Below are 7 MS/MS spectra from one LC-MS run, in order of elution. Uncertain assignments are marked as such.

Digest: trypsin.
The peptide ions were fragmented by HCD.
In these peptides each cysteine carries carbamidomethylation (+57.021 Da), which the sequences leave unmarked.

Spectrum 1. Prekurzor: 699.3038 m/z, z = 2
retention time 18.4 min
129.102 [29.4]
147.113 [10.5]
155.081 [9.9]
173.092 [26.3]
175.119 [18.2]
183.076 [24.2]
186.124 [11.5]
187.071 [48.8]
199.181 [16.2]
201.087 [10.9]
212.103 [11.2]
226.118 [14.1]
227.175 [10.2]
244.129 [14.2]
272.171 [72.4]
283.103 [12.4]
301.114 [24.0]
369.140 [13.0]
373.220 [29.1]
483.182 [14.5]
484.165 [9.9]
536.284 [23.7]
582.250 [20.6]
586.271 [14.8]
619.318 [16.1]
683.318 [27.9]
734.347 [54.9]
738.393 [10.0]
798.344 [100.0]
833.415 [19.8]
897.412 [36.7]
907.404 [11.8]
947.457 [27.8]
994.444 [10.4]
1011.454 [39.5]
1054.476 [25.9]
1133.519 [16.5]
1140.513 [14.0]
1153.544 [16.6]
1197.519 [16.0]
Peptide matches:
* EAGENVDM[Oxidation]YTPR: very strong
Bond coverage: 9 of 11
Residues whose order the peaks leave open: E1-A2, G3-E4
Marked peaks:
129.102 [29.4] "?"
147.113 [10.5] "?"
155.081 [9.9] "?"
173.092 [26.3] "a2"
175.119 [18.2] "y1"
183.076 [24.2] "b2-H2O"
186.124 [11.5] "?"
187.071 [48.8] "int. GE"
199.181 [16.2] "?"
201.087 [10.9] "b2"
212.103 [11.2] "?"
226.118 [14.1] "?"
227.175 [10.2] "?"
244.129 [14.2] "?"
272.171 [72.4] "y2"
283.103 [12.4] "int. GEN-H2O"
301.114 [24.0] "int. GEN"
369.140 [13.0] "b4-H2O"
373.220 [29.1] "y3"
483.182 [14.5] "b5-H2O"
484.165 [9.9] "b5-NH3"
536.284 [23.7] "y4"
582.250 [20.6] "b6-H2O"
586.271 [14.8] "?"
619.318 [16.1] "y5-CH4SO"
683.318 [27.9] "y5"
734.347 [54.9] "y6-CH4SO"
738.393 [10.0] "?"
798.344 [100.0] "y6"
833.415 [19.8] "y7-CH4SO"
897.412 [36.7] "y7"
907.404 [11.8] "?"
947.457 [27.8] "y8-CH4SO"
994.444 [10.4] "?"
1011.454 [39.5] "y8"
1054.476 [25.9] "?"
1133.519 [16.5] "y10-CH4SO"
1140.513 [14.0] "?"
1153.544 [16.6] "?"
1197.519 [16.0] "y10"

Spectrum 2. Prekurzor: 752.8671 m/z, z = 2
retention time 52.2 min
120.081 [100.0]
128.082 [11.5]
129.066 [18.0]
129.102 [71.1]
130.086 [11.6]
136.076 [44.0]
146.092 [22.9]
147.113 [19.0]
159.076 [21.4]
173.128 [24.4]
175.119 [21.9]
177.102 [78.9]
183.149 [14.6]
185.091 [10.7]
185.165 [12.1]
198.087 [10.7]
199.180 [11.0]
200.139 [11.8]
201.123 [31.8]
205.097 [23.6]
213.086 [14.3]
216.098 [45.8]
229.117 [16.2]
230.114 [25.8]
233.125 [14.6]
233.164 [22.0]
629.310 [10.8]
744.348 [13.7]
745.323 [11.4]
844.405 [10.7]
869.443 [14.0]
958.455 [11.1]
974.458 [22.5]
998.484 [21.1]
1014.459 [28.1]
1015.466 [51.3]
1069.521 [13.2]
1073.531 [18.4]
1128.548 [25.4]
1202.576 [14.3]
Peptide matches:
* SAAFLGNVDYSGFR with an M+1 precursor: weak
Marked peaks:
120.081 [100.0] "F immonium"
128.082 [11.5] "?"
129.066 [18.0] "?"
129.102 [71.1] "?"
130.086 [11.6] "?"
136.076 [44.0] "Y immonium"
146.092 [22.9] "?"
147.113 [19.0] "?"
159.076 [21.4] "b2"
173.128 [24.4] "?"
175.119 [21.9] "y1"
177.102 [78.9] "?"
183.149 [14.6] "?"
185.091 [10.7] "?"
185.165 [12.1] "?"
198.087 [10.7] "?"
199.180 [11.0] "?"
200.139 [11.8] "?"
201.123 [31.8] "?"
205.097 [23.6] "?"
213.086 [14.3] "?"
216.098 [45.8] "?"
229.117 [16.2] "?"
230.114 [25.8] "b3"
233.125 [14.6] "?"
233.164 [22.0] "?"
629.310 [10.8] "y5"
744.348 [13.7] "?"
745.323 [11.4] "?"
844.405 [10.7] "?"
869.443 [14.0] "?"
958.455 [11.1] "?"
974.458 [22.5] "?"
998.484 [21.1] "?"
1014.459 [28.1] "y9"
1015.466 [51.3] "y9+i"
1069.521 [13.2] "?"
1073.531 [18.4] "?"
1128.548 [25.4] "?"
1202.576 [14.3] "?"

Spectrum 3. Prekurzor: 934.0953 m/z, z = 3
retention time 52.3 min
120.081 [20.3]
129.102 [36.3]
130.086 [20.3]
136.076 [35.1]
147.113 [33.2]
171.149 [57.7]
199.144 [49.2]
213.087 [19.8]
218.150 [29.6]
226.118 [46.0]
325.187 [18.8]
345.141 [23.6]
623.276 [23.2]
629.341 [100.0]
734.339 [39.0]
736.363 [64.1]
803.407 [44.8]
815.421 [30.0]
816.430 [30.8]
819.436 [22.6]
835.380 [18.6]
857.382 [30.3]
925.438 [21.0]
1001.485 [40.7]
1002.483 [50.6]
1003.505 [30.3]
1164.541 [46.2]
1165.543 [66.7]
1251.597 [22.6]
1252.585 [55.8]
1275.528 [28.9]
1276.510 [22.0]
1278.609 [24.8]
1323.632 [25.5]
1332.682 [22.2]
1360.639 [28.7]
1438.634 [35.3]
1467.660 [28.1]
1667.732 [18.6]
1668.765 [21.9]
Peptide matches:
* SRYSELPGIDNQPDVYETPDVM[Oxidation]EK with an M+2 precursor: weak
* SRYSELPGIDN[Deamidated]QPDVYETPDVM[Oxidation]EK with an M+1 precursor: very weak
* SRYSELPGIDNQ[Deamidated]PDVYETPDVM[Oxidation]EK with an M+1 precursor: very weak
Marked peaks, taking the likeliest candidate:
120.081 [20.3] "?"
129.102 [36.3] "y1-H2O"
130.086 [20.3] "y1-NH3"
136.076 [35.1] "Y immonium"
147.113 [33.2] "y1"
171.149 [57.7] "?"
199.144 [49.2] "?"
213.087 [19.8] "?"
218.150 [29.6] "?"
226.118 [46.0] "?"
325.187 [18.8] "?"
345.141 [23.6] "?"
623.276 [23.2] "b5"
629.341 [100.0] "?"
734.339 [39.0] "y6"
736.363 [64.1] "b6"
803.407 [44.8] "?"
815.421 [30.0] "b7-H2O"
816.430 [30.8] "b7-H2O+i"
819.436 [22.6] "?"
835.380 [18.6] "y7"
857.382 [30.3] "?"
925.438 [21.0] "?"
1001.485 [40.7] "?"
1002.483 [50.6] "?"
1003.505 [30.3] "b9"
1164.541 [46.2] "?"
1165.543 [66.7] "?"
1251.597 [22.6] "?"
1252.585 [55.8] "?"
1275.528 [28.9] "?"
1276.510 [22.0] "?"
1278.609 [24.8] "?"
1323.632 [25.5] "?"
1332.682 [22.2] "?"
1360.639 [28.7] "b12"
1438.634 [35.3] "y12"
1467.660 [28.1] "?"
1667.732 [18.6] "?"
1668.765 [21.9] "?"

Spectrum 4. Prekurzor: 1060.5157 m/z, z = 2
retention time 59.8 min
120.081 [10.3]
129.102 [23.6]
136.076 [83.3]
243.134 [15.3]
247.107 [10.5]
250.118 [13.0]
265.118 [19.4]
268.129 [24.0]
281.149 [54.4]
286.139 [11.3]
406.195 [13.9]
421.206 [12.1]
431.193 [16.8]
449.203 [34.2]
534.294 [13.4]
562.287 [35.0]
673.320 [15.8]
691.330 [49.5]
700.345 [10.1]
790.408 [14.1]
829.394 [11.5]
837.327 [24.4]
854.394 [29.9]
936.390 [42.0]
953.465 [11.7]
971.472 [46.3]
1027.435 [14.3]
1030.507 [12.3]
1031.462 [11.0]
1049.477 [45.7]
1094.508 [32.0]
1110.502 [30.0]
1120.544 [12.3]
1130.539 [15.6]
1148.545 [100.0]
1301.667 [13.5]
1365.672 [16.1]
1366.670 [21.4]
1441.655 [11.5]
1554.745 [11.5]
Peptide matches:
* VLKDDEEGYVPSTYIEYV with an M+1 precursor: strong
Bond coverage: 5 of 17
Residues whose order the peaks leave open: V1-E6, G8-Y9, P11-E16, Y17-V18
Marked peaks:
120.081 [10.3] "?"
129.102 [23.6] "?"
136.076 [83.3] "Y immonium"
243.134 [15.3] "?"
247.107 [10.5] "?"
250.118 [13.0] "?"
265.118 [19.4] "?"
268.129 [24.0] "int. PST-H2O"
281.149 [54.4] "y2"
286.139 [11.3] "int. PST"
406.195 [13.9] "int. YIE"
421.206 [12.1] "?"
431.193 [16.8] "?"
449.203 [34.2] "int. EGYV"
534.294 [13.4] "?"
562.287 [35.0] "int. PSTYI"
673.320 [15.8] "?"
691.330 [49.5] "int. PSTYIE"
700.345 [10.1] "b6"
790.408 [14.1] "?"
829.394 [11.5] "b7"
837.327 [24.4] "?"
854.394 [29.9] "?"
936.390 [42.0] "?"
953.465 [11.7] "y8-H2O"
971.472 [46.3] "y8"
1027.435 [14.3] "?"
1030.507 [12.3] "?"
1031.462 [11.0] "b9-H2O"
1049.477 [45.7] "b9"
1094.508 [32.0] "?"
1110.502 [30.0] "?"
1120.544 [12.3] "a10"
1130.539 [15.6] "b10-H2O"
1148.545 [100.0] "b10"
1301.667 [13.5] "?"
1365.672 [16.1] "?"
1366.670 [21.4] "?"
1441.655 [11.5] "?"
1554.745 [11.5] "?"

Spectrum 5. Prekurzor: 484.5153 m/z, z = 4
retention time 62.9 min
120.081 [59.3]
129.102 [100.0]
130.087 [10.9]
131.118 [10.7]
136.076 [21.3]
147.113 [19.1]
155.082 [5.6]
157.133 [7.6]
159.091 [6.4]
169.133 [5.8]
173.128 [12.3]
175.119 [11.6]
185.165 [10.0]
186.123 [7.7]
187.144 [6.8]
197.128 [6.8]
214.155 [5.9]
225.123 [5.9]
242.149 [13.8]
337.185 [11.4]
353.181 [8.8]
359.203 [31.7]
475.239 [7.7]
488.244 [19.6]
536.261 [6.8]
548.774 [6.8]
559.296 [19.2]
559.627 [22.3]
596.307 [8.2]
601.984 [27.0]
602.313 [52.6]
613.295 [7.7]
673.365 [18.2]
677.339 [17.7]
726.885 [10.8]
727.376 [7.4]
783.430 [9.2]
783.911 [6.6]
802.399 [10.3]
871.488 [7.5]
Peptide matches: no reliable match

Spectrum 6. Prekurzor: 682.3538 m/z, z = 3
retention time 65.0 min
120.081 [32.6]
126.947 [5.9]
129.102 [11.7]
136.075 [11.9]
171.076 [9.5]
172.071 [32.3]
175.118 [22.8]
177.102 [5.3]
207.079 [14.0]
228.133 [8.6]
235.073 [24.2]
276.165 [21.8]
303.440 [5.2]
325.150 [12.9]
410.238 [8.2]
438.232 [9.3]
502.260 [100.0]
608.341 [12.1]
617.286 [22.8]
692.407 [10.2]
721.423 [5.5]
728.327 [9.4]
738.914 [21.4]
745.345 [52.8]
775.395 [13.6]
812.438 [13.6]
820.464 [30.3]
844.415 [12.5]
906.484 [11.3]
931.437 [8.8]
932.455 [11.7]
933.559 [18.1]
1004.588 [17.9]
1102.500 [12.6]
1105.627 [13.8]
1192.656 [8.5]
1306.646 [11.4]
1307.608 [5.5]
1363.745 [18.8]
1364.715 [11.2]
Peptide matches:
* GNLGLGLIGFGNSVQDPETR with an M+1 precursor: strong
Bond coverage: 9 of 19
Residues whose order the peaks leave open: G1-N2, L3-F10, G11-N12, P17-E18
Marked peaks:
120.081 [32.6] "F immonium"
126.947 [5.9] "?"
129.102 [11.7] "?"
136.075 [11.9] "?"
171.076 [9.5] "?"
172.071 [32.3] "b2"
175.118 [22.8] "y1"
177.102 [5.3] "?"
207.079 [14.0] "?"
228.133 [8.6] "int. NL"
235.073 [24.2] "?"
276.165 [21.8] "y2"
303.440 [5.2] "?"
325.150 [12.9] "b4-NH3"
410.238 [8.2] "?"
438.232 [9.3] "b5-NH3"
502.260 [100.0] "y4"
608.341 [12.1] "b7-NH3"
617.286 [22.8] "y5"
692.407 [10.2] "?"
721.423 [5.5] "b8-NH3"
728.327 [9.4] "y6-NH3"
738.914 [21.4] "?"
745.345 [52.8] "y6"
775.395 [13.6] "?"
812.438 [13.6] "?"
820.464 [30.3] "?"
844.415 [12.5] "y7"
906.484 [11.3] "?"
931.437 [8.8] "y8"
932.455 [11.7] "?"
933.559 [18.1] "?"
1004.588 [17.9] "?"
1102.500 [12.6] "y10"
1105.627 [13.8] "?"
1192.656 [8.5] "?"
1306.646 [11.4] "?"
1307.608 [5.5] "?"
1363.745 [18.8] "?"
1364.715 [11.2] "?"

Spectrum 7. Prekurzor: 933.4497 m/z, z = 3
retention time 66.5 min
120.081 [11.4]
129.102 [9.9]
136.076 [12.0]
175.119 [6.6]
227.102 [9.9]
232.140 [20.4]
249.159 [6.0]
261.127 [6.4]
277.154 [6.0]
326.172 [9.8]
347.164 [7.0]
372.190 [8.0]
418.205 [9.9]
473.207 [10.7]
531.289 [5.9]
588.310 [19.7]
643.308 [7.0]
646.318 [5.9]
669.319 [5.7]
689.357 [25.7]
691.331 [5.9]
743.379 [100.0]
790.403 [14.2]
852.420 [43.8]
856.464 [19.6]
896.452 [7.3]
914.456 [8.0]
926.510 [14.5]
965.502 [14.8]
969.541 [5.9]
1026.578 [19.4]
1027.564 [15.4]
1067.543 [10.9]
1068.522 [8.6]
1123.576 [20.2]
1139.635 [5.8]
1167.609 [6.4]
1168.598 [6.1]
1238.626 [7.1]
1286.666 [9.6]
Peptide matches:
* LYEGDLVGPGSIAADSEGTLYTGLADGR with an M+1 precursor: strong
Bond coverage: 13 of 27
Organism: Stylophora pistillata
Residues whose order the peaks leave open: L1-Y2, E3-L6, G8-E17, G18-T19
Marked peaks:
120.081 [11.4] "?"
129.102 [9.9] "?"
136.076 [12.0] "Y immonium"
175.119 [6.6] "y1"
227.102 [9.9] "?"
232.140 [20.4] "y2"
249.159 [6.0] "a2"
261.127 [6.4] "?"
277.154 [6.0] "b2"
326.172 [9.8] "?"
347.164 [7.0] "y3"
372.190 [8.0] "?"
418.205 [9.9] "y4"
473.207 [10.7] "?"
531.289 [5.9] "y5"
588.310 [19.7] "y6"
643.308 [7.0] "?"
646.318 [5.9] "?"
669.319 [5.7] "?"
689.357 [25.7] "y7"
691.331 [5.9] "b6"
743.379 [100.0] "?"
790.403 [14.2] "b7"
852.420 [43.8] "y8"
856.464 [19.6] "?"
896.452 [7.3] "?"
914.456 [8.0] "?"
926.510 [14.5] "?"
965.502 [14.8] "y9"
969.541 [5.9] "?"
1026.578 [19.4] "?"
1027.564 [15.4] "?"
1067.543 [10.9] "?"
1068.522 [8.6] "?"
1123.576 [20.2] "y11"
1139.635 [5.8] "?"
1167.609 [6.4] "?"
1168.598 [6.1] "?"
1238.626 [7.1] "?"
1286.666 [9.6] "?"